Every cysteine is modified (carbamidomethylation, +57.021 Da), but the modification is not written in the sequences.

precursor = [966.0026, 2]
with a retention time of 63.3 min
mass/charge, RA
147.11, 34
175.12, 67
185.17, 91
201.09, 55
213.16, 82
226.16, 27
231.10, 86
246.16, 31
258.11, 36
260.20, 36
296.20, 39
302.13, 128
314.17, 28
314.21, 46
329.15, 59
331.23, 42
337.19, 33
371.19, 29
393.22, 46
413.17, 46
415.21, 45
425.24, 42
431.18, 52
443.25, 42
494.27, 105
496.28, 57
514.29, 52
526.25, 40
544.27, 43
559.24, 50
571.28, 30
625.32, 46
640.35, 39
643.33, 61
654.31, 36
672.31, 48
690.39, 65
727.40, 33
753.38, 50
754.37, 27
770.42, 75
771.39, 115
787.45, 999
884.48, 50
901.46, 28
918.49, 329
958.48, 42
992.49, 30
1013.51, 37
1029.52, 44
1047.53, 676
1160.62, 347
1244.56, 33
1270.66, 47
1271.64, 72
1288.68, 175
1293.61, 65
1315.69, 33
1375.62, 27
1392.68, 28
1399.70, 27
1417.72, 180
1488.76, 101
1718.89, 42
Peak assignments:
  175.12 y1 +R
  246.16 y2 +A
  393.22 y3 +F
  494.27 y4 +T
  690.39 y6 +PV
  787.45 y7 +P
  918.49 y8 +M
  1047.53 y9 +E
  1160.62 y10 +I
  1288.68 y11 +Q
  1417.72 y12 +E
  1488.76 y13 +A
  213.16 b2 +LV
  314.21 b3 +T
  443.25 b4 +E
  514.29 b5 +A
  643.33 b6 +E
  771.39 b7 +Q
  884.48 b8 +I
  1013.51 b9 +E
  770.42 y7-NH3
  901.46 y8-NH3
  1029.52 y9-H2O
  1270.66 y11-H2O
  1271.64 y11-NH3
  1399.70 y12-H2O
  296.20 b3-H2O
  425.24 b4-H2O
  496.28 b5-H2O
  625.32 b6-H2O
  753.38 b7-H2O
  754.37 b7-NH3
  185.17 a2
  201.09 int(EA)
  231.10 int(TE)
  258.11 int(EQ)
  302.13 int(TEA)
  329.15 int(AEQ)
  371.19 int(EQI)
  431.18 int(TEAE)
Call: LVTEAEQIEMPPVTFAR, 99%
Formula: C86H139N21O27S; Calculated monoisotopic mass: 1929.9870 Da; Cleavages seen: 14 of 16; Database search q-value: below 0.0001; Protein: GEO09602p1 (BcDNA:RH34302, Q9VDL5); Residues: 37-53; Measured neutral mass: 1929.991 Da; Order not fixed by the main ion series: L1-V2, P12-V13

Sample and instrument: Organism(s): Drosophila melanogaster. Sample details: material: flight muscle. The proteins underwent trypsin digestion. Peptides were fragmented with HCD and the spectra were recorded on Q Exactive HF.